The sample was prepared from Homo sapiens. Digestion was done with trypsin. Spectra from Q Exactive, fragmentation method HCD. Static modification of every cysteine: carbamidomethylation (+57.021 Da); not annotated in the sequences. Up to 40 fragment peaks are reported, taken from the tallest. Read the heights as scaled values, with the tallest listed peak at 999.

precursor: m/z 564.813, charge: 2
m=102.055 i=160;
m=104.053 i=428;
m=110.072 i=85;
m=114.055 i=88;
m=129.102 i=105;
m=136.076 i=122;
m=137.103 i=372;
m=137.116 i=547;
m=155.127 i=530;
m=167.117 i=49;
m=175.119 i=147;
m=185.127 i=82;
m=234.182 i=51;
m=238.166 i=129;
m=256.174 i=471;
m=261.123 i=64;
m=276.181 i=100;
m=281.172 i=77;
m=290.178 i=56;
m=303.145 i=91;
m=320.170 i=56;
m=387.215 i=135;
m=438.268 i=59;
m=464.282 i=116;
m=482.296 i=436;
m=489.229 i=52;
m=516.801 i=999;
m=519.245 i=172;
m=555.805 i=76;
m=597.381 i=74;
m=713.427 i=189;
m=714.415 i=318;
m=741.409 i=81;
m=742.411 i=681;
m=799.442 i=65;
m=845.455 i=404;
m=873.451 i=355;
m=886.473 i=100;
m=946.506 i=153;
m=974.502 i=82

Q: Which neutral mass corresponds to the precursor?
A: It comes to 1127.611 Da, via (m/z − 1.00728) × 2.

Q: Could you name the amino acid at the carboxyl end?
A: Lysine (K)

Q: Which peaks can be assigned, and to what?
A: [(155.127, "y1 +K(+8.01)"), (256.174, "y2 +T"), (387.215, "y3 +M"), (482.296, "b4"), (290.178, "b5++ +P"), (742.411, "b6 +Y"), (873.451, "b7 +M"), (974.502, "b8 +T"), (137.116, "y1-H2O"), (238.166, "y2-H2O"), (464.282, "b4-H2O"), (281.172, "b5-H2O++"), (714.415, "a6"), (845.455, "a7"), (946.506, "a8"), (555.805, "precursor-H2O++"), (261.123, "int PY"), (104.053, "M immonium"), (136.076, "Y immonium")]

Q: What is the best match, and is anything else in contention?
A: R(+10.01)ITTPYMTK(+8.01) (near certain)

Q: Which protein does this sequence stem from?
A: DNA-directed RNA polymerases I, II, and III subunit RPABC2 (POLR2F, P61218), residues 51 to 59.